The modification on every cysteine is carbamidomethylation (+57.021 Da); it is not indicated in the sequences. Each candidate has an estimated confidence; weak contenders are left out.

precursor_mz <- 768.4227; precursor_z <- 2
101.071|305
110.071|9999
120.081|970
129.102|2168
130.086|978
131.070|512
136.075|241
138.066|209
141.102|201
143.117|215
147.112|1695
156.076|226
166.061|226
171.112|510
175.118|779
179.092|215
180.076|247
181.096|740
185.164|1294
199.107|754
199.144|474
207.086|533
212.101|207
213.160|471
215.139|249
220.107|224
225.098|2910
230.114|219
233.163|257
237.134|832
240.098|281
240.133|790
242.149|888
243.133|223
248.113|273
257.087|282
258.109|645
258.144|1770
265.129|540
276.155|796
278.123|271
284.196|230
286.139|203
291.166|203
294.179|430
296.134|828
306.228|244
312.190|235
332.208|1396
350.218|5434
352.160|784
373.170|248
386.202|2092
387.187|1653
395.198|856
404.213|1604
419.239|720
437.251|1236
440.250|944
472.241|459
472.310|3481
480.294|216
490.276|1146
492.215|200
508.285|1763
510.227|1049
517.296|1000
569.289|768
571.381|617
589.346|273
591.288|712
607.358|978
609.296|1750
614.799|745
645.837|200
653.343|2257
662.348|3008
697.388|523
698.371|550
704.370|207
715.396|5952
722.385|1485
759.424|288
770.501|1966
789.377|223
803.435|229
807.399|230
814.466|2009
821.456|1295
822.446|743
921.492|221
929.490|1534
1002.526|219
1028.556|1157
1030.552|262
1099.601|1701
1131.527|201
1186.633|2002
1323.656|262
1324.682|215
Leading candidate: LVHSAVDVPTIQEK, 99%
Molecular formula: C68H114N18O22; Share of listed intensity explained: 77%; Bond coverage: 11 of 13; Taxon: Homo sapiens
Identified fragments:
ion	m/z
imm Q	101.071
imm H	110.071
y1-H2O	129.102
y1-NH3	130.086
AV-CO internal	143.117
y1	147.112
AV internal	171.112
PT-H2O internal	181.096
a2	185.164
PT internal	199.107
HS-H2O internal	207.086
b2	213.160
TI internal	215.139
HS internal	225.098
QE-CO internal	230.114
VH internal	237.134
QE-H2O internal	240.098
IQ internal	242.149
QE internal	258.109
y2-H2O	258.144
y2	276.155
HSA-H2O internal	278.123
AVD internal	286.139
PTI-H2O internal	294.179
HSA internal	296.134
PTI internal	312.190
b3-H2O	332.208
b3	350.218
SAVD internal	373.170
y3-H2O	386.202
y3-NH3	387.187
y3	404.213
b4-H2O	419.239
b4	437.251
PTIQ internal	440.250
TIQE internal	472.241
a5	480.294
b5-H2O	490.276
b5	508.285
y4	517.296
PTIQE internal	569.289
b6-H2O	589.346
b6	607.358
y12-H2O 2+	653.343
y12 2+	662.348
y6-H2O	697.388
y6-NH3	698.371
b7-H2O	704.370
y6	715.396
b7	722.385
prec-H2O 2+	759.424
b8-H2O	803.435
y7	814.466
b8	821.456
y8	929.490
y9	1028.556
y10	1099.601
y11	1186.633

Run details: The sample is from Homo sapiens. The sample: run type: fraction series; strain: MHCC97H; material: cells; health: hepatocellular carcinoma; method: Q Exactive, data-dependent LC-MS/MS. Fragmentation by HCD.